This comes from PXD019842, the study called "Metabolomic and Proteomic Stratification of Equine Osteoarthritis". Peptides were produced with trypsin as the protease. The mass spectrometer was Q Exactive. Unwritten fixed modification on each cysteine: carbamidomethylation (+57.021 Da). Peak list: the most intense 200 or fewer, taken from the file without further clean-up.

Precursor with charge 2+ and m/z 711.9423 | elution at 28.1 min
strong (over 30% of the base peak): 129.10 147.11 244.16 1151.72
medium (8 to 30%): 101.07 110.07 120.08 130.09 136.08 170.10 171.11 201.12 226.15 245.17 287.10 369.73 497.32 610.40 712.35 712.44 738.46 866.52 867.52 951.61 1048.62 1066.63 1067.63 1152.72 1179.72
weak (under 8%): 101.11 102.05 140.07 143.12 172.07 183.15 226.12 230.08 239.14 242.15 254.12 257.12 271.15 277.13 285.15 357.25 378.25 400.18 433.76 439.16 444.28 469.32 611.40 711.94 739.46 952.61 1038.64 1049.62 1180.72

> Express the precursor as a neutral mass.
That works out to 1421.870 Da: (m/z − 1.00728) × 2.

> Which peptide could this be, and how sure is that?
NRLLLQQISLPK
Posterior probability: 0.99

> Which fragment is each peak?
y1 at 147.11, y2 at 244.16, y3 at 357.25, y4 at 444.28, b2 at 271.15, b4 at 497.32, b5 at 610.40, b6 at 738.46, b6^2 at 369.73, b7 at 866.52, b7^2 at 433.76, b9 at 1066.63, b10 at 1179.72, y1-18 at 129.10, y1-17 at 130.09, y2-18 at 226.15, b2-17 at 254.12, b9-18 at 1048.62, a4 at 469.32, a9 at 1038.64, a10 at 1151.72, parent^2 at 711.94, internal IS at 201.12, internal LQ at 242.15, internal QQ at 257.12, immonium Q at 101.07, immonium K at 101.11, y2 13C at 245.17, b5 13C at 611.40, parent^2 13C at 712.44, b6 13C at 739.46, b7 13C at 867.52, b9-18 13C at 1049.62, b9 13C at 1067.63, a10 13C at 1152.72, b10 13C at 1180.72